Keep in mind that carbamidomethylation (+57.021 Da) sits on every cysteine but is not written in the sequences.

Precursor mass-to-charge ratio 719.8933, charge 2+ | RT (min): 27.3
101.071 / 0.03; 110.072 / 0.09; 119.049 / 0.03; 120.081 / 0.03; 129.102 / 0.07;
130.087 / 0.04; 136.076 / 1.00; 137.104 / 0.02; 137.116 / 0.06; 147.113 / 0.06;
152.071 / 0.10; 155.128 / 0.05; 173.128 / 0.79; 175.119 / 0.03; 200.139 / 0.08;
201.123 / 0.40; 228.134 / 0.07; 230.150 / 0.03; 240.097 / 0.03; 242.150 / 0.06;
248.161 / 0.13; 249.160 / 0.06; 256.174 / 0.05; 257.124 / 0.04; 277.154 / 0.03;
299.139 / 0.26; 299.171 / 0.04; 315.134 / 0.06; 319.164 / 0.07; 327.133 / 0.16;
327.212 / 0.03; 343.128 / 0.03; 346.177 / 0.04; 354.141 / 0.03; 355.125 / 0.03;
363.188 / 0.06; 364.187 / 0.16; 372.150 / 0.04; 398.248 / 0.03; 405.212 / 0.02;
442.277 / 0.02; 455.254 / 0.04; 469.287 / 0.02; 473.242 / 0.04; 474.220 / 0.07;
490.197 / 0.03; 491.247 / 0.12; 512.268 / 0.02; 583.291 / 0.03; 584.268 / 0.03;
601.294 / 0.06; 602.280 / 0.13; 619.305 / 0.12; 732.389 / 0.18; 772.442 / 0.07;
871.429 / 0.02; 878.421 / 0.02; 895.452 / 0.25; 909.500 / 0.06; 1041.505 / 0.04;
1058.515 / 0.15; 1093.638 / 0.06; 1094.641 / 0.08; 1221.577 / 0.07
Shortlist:
1. SLESLHGFVAAATK[Label:13C(6)15N(2)]: confident, 99%
Modified residues: a heavy SILAC label on K14; Molecular formula: C58[13C]6H103N15[15N]2O20; Explained intensity: 29%; Bond coverage: 9 of 13; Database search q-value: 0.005; From protein: Plectin (Plec, Q9QXS1); Residues the ladder does not order: S1-L2, E3-L5, G7-F8
Matched peaks: 173.13 [a2] | 201.12 [b2] | 110.07 [H immonium] | 772.44 [y8] | 137.12 [y1-H2O] | 242.15 [internal VAA] | 909.50 [y9] | 155.13 [y1] | 256.17 [y2] | 455.25 [y9(2+)] | 120.08 [F immonium] | 327.21 [y3] | 398.25 [y4] | 512.27 [b5-H2O] | 871.43 [b8] | 469.29 [y5]

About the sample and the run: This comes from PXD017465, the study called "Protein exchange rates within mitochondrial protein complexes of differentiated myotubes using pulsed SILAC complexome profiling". This one is from Mus musculus. Sample details: strain: C2C12; material: differentiated myotubes, mitochondrial fraction; treatment: pulsed SILAC heavy arginine and lysine; time: 6 hours labelling. The digestion used trypsin. Instrument: Q Exactive, HCD.